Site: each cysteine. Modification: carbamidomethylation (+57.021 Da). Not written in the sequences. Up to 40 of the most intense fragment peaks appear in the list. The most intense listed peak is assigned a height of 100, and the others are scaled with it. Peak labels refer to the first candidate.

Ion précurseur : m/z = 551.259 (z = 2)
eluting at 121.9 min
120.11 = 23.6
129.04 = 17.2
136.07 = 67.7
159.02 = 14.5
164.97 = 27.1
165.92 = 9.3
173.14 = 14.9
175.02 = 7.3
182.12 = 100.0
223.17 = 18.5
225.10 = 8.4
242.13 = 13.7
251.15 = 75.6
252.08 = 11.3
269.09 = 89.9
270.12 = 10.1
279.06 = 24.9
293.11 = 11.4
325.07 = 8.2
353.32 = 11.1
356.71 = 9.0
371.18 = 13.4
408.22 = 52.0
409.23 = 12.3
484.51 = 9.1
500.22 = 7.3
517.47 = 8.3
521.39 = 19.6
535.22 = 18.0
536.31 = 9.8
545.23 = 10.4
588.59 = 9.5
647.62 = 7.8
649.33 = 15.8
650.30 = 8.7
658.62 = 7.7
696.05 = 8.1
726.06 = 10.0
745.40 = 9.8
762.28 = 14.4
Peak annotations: 182.12 y1 +Y | 269.09 y2 +S | 279.06 b2 +DY | 408.22 b3 +E | 521.39 b4 +L | 649.33 b5 +Q | 762.28 b6 +L | 745.40 b6-NH3 | 251.15 a2 | 136.07 imm Y | 409.23 b3 13C | 650.30 b5 13C
Proposed peptides:
- DYELQLASY (confidence 99%)
PTMs: none
Elemental formula: C50H72N10O18
Calculated monoisotopic mass: 1100.5026 Da
Bond coverage: 7 of 8
Protein: Desmoplakin (DSP, P15924)
Protein positions: 960-968
Measured neutral mass: 1100.503 Da
Specificity: one end was not made by the enzyme
Order not fixed by the main ion series: D1-Y2

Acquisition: The material is from Homo sapiens. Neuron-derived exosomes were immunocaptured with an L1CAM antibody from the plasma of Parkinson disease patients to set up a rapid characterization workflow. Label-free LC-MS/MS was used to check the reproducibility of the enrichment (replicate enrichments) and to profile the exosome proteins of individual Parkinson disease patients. Plasma was cleared by centrifugation and L1CAM/CD171 exosomes were captured on antibody-coated ELISA plates. Exosomes were lysed in SDS, reduced, alkylated and digested with Trypsin/Lys-C on S-trap micro filters. Easy-nLC 1000 with a 50 cm C18 EASY-Spray column and an Orbitrap Fusion, label-free. Conditions of this sample: material: neuron-derived exosomes from blood plasma; clinical group: Parkinson disease; extract: L1CAM immunocapture, S-trap tryptic digest. The proteins had been digested by trypsin. Precursors were fragmented using HCD; instrument: Orbitrap Fusion. Low-resolution MS/MS; allow 0.5 m/z on fragment masses.